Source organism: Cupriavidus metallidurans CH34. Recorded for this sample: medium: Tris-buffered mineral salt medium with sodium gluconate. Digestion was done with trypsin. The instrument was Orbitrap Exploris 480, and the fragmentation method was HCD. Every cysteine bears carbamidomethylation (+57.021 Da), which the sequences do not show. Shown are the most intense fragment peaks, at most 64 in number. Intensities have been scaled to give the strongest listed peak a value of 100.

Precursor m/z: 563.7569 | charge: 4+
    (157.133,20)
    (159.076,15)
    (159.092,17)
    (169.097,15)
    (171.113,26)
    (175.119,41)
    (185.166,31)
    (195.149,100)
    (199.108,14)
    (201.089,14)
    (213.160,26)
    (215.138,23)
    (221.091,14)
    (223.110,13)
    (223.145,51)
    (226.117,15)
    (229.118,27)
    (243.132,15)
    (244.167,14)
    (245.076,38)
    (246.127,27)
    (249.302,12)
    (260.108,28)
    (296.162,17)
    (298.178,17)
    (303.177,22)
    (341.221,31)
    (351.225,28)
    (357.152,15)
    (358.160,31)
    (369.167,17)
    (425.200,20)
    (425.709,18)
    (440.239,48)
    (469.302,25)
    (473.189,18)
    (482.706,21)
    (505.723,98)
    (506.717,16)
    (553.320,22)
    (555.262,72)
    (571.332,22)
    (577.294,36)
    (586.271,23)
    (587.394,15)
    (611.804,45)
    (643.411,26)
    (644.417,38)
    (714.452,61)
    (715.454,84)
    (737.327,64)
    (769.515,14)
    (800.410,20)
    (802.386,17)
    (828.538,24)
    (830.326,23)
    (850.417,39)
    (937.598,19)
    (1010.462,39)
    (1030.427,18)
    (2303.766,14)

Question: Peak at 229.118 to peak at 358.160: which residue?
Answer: A gap of 129.042 fits glutamate (E), residue mass 129.043.

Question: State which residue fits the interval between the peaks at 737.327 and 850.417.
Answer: The match is leucine or isoleucine (L/I): gap 113.090, residue mass 113.084.

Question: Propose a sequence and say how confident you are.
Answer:
* LN(+0.98)ELDEDAEIVCICHHGAR: 98%

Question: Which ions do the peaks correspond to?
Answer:
ion	m/z
y1 +R	175.119
y3 +GA	303.177
y4 +H	440.239
y5 +H	577.294
y6 +C	737.327
y6^2+	369.167
y7 +I	850.417
y7^2+	425.709
y8^2+ +C	505.723
y9^2+ +V	555.262
y10^2+ +I	611.804
b2 +LN(+0.98)	229.118
b3 +E	358.160
b5 +LD	586.271
b9	1030.427
N(+0.98)ELD internal	473.189

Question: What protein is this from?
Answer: Rhodanese-related sulfurtransferase (pspE2, Q1LJU3), residues 52 to 70.

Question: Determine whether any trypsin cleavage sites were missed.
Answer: No, none.